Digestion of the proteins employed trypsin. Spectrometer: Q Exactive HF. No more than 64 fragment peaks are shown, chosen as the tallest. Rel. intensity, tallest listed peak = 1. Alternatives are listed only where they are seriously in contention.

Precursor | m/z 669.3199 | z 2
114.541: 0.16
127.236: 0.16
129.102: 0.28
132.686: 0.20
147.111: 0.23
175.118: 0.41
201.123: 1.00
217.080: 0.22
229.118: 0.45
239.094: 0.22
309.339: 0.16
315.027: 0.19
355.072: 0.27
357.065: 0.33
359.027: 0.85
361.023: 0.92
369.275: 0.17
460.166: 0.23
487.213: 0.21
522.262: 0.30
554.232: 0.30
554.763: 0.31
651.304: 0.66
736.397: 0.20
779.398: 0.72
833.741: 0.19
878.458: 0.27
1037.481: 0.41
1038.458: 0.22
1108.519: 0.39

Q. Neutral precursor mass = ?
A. From (m/z − 1.00728) × 2 we get 1336.625 Da.

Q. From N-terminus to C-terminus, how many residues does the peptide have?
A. 11 residues in total.

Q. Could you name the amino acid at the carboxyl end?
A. Arginine, R.

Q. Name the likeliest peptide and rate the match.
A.
#1 SENEVKEAFER 0.99

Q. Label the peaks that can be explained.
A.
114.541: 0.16 [?]
127.236: 0.16 [?]
129.102: 0.28 [?]
132.686: 0.20 [?]
147.111: 0.23 [?]
175.118: 0.41 [y1]
201.123: 1.00 [?]
217.080: 0.22 [b2]
229.118: 0.45 [?]
239.094: 0.22 [?]
309.339: 0.16 [?]
315.027: 0.19 [?]
355.072: 0.27 [?]
357.065: 0.33 [?]
359.027: 0.85 [?]
361.023: 0.92 [?]
369.275: 0.17 [?]
460.166: 0.23 [b4]
487.213: 0.21 [?]
522.262: 0.30 [y4]
554.232: 0.30 [?]
554.763: 0.31 [?]
651.304: 0.66 [y5]
736.397: 0.20 [?]
779.398: 0.72 [y6]
833.741: 0.19 [?]
878.458: 0.27 [y7]
1037.481: 0.41 [?]
1038.458: 0.22 [?]
1108.519: 0.39 [?]

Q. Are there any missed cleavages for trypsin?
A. The enzyme failed to cut after K6, giving a count of 1.

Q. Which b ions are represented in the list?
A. b2 and b4.

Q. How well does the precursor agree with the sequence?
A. Expected m/z 669.3202; deviation -0.5 ppm.

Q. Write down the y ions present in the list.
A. y1, y4, y5, y6 and y7.